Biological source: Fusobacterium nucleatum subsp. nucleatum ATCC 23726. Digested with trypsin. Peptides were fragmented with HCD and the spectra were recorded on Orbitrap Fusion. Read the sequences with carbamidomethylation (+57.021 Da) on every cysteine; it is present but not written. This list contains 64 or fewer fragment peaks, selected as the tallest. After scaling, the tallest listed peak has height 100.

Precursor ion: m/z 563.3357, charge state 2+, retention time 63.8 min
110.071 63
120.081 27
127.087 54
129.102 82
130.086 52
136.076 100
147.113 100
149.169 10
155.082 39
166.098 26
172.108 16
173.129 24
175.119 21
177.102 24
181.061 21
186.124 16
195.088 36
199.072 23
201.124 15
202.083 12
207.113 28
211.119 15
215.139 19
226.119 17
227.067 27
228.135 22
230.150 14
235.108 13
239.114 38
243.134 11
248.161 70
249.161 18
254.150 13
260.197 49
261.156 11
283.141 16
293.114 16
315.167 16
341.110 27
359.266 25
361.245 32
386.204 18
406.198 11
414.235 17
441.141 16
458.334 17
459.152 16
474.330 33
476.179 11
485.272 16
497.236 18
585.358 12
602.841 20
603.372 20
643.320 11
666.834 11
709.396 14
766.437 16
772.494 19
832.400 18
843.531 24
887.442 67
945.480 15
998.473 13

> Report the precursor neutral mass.
The value is 1124.657 Da, the product of (m/z − 1.00728) and 2.

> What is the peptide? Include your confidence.
1. GPQASNIVVIK, 0.99

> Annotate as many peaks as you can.
127.087 [a2] | 129.102 [y1-H2O] | 130.086 [y1-NH3] | 147.113 [y1] | 155.082 [b2] | 260.197 [y2] | 283.141 [b3] | 315.167 [int(SNI)] | 359.266 [y3] | 386.204 [int(ASNI)] | 414.235 [int(SNIV)] | 458.334 [y4] | 772.494 [y7] | 843.531 [y8]

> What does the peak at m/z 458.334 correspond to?
Peak at m/z 458.334, assigned y4: the last 4 residues (VVIK), charge 1+.

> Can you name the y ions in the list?
y1, y2, y3, y4, y7 and y8.

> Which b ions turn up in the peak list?
b2 and b3.